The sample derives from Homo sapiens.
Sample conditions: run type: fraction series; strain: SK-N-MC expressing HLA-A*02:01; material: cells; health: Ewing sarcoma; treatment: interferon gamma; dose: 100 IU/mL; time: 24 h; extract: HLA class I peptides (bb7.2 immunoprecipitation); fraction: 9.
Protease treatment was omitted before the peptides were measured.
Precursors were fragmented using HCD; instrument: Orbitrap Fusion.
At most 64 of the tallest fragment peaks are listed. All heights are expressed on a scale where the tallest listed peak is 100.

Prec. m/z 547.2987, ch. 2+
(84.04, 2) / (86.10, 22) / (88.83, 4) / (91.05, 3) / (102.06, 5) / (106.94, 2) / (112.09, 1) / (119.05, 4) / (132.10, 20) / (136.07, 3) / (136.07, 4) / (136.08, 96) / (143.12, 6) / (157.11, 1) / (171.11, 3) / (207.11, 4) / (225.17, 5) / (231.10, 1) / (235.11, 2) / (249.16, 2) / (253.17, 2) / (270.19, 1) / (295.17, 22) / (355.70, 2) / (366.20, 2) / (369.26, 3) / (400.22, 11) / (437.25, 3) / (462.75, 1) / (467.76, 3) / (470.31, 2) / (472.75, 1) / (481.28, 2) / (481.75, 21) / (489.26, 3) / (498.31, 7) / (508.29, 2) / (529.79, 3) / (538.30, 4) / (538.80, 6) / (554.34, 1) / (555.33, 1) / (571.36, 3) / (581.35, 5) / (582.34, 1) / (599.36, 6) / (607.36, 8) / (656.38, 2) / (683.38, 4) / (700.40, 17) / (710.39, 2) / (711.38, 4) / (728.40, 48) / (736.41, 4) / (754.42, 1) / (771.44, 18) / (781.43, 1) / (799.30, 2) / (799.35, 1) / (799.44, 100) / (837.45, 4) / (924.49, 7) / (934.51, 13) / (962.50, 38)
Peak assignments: 132.10 = y1, 295.17 = y2, 366.20 = y3, 270.19 = b2, 369.26 = b3, 498.31 = b4, 599.36 = b5, 728.40 = b6, 799.44 = b7, 400.22 = b7^2, 962.50 = b8, 481.75 = b8^2, 253.17 = b2-NH3, 481.28 = b4-NH3, 581.35 = b5-H2O, 710.39 = b6-H2O, 711.38 = b6-NH3, 355.70 = b6-H2O^2, 781.43 = b7-H2O, 472.75 = b8-H2O^2, 470.31 = a4, 571.36 = a5, 700.40 = a6, 771.44 = a7, 934.51 = a8, 538.30 = parent-H2O^2, 207.11 = int. AY-CO, 231.10 = int. ET, 235.11 = int. AY, 84.04 = immonium E-H2O, 86.10 = immonium L/I, 102.06 = immonium E, 112.09 = immonium R-NH3, 136.08 = immonium Y, 538.80 = parent-H2O^2 iso1
Interpretation: RIVETEAYL, 0.99
Monoisotopic mass: 1092.5815 Da; Precursor mass error: +1.2 ppm; Explained intensity: 85%; Organism: Homo sapiens; Stretches of unproven order: R1-I2
Further peaks fit a co-eluting peptide: GLSTEGIYRV (2+, m/z 547.80): 171.11 = b2, 437.25 = y3, 607.36 = y5, 736.41 = y6, 837.45 = y7, 924.49 = y8